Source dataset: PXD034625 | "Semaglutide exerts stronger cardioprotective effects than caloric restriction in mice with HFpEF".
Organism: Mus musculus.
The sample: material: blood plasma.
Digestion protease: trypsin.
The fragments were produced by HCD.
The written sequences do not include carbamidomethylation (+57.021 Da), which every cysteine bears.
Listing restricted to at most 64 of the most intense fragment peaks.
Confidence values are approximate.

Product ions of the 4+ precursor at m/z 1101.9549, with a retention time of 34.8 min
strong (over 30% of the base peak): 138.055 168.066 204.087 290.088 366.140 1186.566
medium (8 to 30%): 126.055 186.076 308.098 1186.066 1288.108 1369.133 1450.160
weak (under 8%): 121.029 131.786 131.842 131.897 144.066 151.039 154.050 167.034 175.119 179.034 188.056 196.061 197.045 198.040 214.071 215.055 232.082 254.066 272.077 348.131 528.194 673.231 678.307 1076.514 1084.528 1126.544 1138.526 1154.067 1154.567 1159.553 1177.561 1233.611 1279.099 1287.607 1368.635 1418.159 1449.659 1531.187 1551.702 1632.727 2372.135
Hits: unknown